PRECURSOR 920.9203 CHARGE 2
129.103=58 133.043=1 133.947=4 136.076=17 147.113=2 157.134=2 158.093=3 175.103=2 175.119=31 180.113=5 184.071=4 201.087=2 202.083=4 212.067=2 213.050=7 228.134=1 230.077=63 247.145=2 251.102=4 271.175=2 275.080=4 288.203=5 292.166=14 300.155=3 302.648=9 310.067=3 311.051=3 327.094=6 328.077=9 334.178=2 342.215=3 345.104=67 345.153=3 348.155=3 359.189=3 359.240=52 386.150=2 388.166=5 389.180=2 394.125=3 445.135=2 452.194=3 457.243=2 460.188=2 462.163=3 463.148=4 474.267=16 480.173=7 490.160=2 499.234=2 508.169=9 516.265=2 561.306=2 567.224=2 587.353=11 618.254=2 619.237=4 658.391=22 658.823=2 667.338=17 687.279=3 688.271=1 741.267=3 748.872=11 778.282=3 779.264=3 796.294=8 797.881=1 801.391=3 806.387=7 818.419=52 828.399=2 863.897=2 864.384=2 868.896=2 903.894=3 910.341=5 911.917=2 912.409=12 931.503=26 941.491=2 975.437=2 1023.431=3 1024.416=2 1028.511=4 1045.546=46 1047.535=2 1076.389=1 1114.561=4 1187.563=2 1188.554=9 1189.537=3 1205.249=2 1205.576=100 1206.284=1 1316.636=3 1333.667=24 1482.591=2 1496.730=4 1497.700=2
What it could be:
#1 NDDYKC(+57.02)NLC(+57.02)ALDAIR | 0.99
Modified residues: carbamidomethylation on C6 and carbamidomethylation on C9
Elemental formula: C75H121N23O27S2
Monoisotopic mass: 1839.8244 Da
Mass error: +0.9 ppm
Backbone bonds with an ion: 14 of 14
From protein: Rab GDP dissociation inhibitor (EmuJ_000767200, A0A068YD19)
Species: Echinococcus multilocularis
Order not shown by the fragments: none
Fragment annotation: 133.043 imm(C(cam)) | 136.076 imm(Y) | 158.093 y1-NH3 | 175.119 y1 | 202.083 a2 | 212.067 b2-H2O | 213.050 b2-NH3 | 228.134 int(NL) | 230.077 b2 | 271.175 y2-NH3 | 275.080 int(C(+57.02)N) | 288.203 y2 | 292.166 int(YK) | 300.155 int(ALD) | 327.094 b3-H2O | 328.077 b3-NH3 | 342.215 y3-NH3 | 345.104 b3 | 359.240 y3 | 388.166 int(C(+57.02)NL) | 394.125 int(DDY) | 452.194 int(YKC(+57.02)) | 457.243 y4-NH3 | 460.188 int(C(+57.02)ALD) | 474.267 y4 | 480.173 a4 | 490.160 b4-H2O | 508.169 b4 | 567.224 int(DYKC(+57.02)) | 587.353 y5 | 618.254 b5-H2O | 619.237 b5-NH3 | 658.391 y6 | 658.823 y11-NH3^2 | 667.338 y11^2 | 748.872 y12^2 | 778.282 b6-H2O | 779.264 b6-NH3 | 796.294 b6 | 801.391 y7-NH3 | 806.387 y13^2 | 818.419 y7 | 863.897 y14^2 | 910.341 b7 | 911.917 prec-H2O^2 | 912.409 prec-NH3^2 | 931.503 y8 | 1028.511 y9-NH3 | 1045.546 y9 | 1187.563 y10-H2O | 1188.554 y10-NH3 | 1205.576 y10 | 1316.636 y11-NH3 | 1333.667 y11 | 1482.591 b12 | 1496.730 y12

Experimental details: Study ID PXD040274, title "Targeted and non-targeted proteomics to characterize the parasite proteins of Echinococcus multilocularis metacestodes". Derived from Echinococcus multilocularis. The sample: material: metacestode vesicle tissue; method: nanoLC C18, Q Exactive, data-dependent label-free. The enzyme used for digestion was trypsin. Fragmented by HCD.